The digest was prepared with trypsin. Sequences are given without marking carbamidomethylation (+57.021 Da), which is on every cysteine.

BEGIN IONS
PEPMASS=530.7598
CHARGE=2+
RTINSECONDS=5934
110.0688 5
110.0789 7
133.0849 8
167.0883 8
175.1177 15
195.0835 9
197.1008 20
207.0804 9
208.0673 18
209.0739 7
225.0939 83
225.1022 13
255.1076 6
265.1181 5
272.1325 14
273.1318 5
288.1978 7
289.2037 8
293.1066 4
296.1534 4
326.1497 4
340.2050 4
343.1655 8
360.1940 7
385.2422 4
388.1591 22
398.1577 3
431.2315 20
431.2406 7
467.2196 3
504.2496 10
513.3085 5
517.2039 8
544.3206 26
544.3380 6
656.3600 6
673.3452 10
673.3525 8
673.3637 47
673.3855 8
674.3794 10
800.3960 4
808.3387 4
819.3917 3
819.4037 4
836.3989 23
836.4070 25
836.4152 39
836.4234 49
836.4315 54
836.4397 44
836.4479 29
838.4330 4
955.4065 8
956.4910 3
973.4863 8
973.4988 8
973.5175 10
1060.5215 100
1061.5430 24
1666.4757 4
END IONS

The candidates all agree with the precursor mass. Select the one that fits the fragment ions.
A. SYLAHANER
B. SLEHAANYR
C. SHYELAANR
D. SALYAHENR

C, peptide SHYELAANR.

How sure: confident, 99%
Matched peaks: 110.0688 immonium H, 175.1177 y(1), 197.1008 a(2), 225.1022 b(2), 272.1325 y(2)-NH3, 360.1940 y(3), 388.1591 b(3), 431.2406 y(4), 517.2039 b(4), 544.3206 y(5), 673.3637 y(6), 819.4037 y(7)-NH3, 836.4234 y(7), 973.4863 y(8), 1060.5215 precursor